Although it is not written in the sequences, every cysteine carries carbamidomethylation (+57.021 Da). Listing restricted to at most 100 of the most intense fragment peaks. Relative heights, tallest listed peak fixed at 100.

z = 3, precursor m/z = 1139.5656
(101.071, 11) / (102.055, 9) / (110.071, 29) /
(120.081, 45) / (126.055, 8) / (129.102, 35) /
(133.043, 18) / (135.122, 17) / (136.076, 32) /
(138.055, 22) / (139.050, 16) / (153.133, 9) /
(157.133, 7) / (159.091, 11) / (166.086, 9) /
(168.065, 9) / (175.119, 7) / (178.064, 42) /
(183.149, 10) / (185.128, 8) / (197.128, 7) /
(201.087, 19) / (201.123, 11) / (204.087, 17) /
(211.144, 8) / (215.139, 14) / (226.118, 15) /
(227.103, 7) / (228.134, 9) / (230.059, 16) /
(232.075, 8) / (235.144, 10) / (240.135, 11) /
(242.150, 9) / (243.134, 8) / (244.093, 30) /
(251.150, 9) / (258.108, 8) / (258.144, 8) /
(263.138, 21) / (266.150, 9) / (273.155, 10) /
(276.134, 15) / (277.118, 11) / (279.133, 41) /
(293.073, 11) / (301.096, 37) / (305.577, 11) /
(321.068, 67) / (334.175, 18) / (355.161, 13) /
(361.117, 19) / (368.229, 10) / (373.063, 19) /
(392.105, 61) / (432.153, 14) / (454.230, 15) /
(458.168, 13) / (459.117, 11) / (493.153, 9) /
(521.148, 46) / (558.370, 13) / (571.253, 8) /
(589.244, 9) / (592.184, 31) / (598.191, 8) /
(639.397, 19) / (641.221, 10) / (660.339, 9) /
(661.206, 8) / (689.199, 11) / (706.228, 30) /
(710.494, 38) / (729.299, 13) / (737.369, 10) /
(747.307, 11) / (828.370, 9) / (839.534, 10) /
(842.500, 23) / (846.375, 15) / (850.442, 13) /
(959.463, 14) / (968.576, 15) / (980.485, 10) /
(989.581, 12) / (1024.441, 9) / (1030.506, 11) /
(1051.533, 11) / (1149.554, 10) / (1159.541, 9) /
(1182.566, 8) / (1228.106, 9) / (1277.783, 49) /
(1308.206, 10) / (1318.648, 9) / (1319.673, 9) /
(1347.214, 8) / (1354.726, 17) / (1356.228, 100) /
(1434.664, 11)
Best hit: CCAEANPPACYGTVLAEFQPLVEEPK[Label:13C(6)]NLVK[Label:13C(6)] (90%)
Modifications: a heavy SILAC label on K26 and a heavy SILAC label on K30; Formula: C137[13C]12H234N38O47S3; Monoisotopic mass: 3415.6653 Da; Precursor error: +2.8 ppm; Source protein: Albumin (Alb, P07724); Residues: 384-413; Taxon: Mus musculus; Observed mass: 3415.675 Da; Order not shown by the fragments: P7-Q19, P20-V22, P25-V29
Marked peaks:
- 153.13: y(1)
- 710.49: y(6)
- 839.53: y(7)
- 968.58: y(8)
- 1277.78: y(11)
- 639.40: y(11)^2
- 1356.23: y(24)^2
- 321.07: b(2)
- 392.11: b(3)
- 521.15: b(4)
- 592.18: b(5)
- 706.23: b(6)
- 135.12: y(1)-H2O
- 1347.21: y(24)-H2O^2
- 689.20: b(6)-NH3
- 133.04: a(1)
- 293.07: a(2)
- 493.15: a(4)
- 240.14: internal GTV-H2O
- 258.14: internal GTV
- 266.15: internal PPA
- 361.12: internal CAE
- 432.15: internal CAEA
- 558.37: internal PK[Label:13C(6)]NLV
- 589.24: internal PPACY
- 101.07: imm. Q
- 102.06: imm. E
- 120.08: imm. F
- 136.08: imm. Y

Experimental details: The sample under study is from Mus musculus. Conditions of this sample: treatment: pulsed SILAC heavy lysine diet. Digestion enzyme: trypsin. MS2 fragmentation method: HCD.